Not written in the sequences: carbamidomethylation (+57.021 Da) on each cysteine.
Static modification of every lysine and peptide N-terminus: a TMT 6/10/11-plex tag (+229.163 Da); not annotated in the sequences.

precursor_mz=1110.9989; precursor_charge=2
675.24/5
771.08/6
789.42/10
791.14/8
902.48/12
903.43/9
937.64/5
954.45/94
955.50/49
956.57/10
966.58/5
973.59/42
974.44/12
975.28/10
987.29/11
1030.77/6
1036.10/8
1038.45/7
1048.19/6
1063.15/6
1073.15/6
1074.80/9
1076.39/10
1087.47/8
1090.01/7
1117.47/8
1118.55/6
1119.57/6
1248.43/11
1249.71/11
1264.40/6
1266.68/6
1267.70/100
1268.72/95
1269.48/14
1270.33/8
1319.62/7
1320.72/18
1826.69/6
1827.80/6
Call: LSEDDLAMYPSEMDFTQ [90%]
Mods: only the fixed ones
Molecular formula: C93[13C]4H146N19[15N]O35S2
Calculated monoisotopic mass: 2219.9805 Da
Precursor error: +1.2 ppm
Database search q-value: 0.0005
Species: Paratrimastix pyriformis
Neutral mass: 2219.983 Da
Assignments:
* 1267.70 = b9
* 1268.72 = b9 iso1
* 954.45 = y8
* 955.50 = y8 iso1
* 973.59 = b7
* 974.44 = b7 iso1
* 902.48 = b6
* 1249.71 = b9-H2O
* 1248.43 = y10
* 789.42 = b5
* 1117.47 = y9
* 1319.62 = y11
* 1118.55 = y9 iso1

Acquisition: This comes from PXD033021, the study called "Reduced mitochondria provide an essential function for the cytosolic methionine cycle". The sample under study is from Paratrimastix pyriformis. The sample: material: cells; tmt channels: differential centrifugation subcellular fractions (LOPIT). The proteins were cleaved with trypsin. Run on Orbitrap Fusion, fragmented with CID. Fragment tolerance: 0.5 m/z.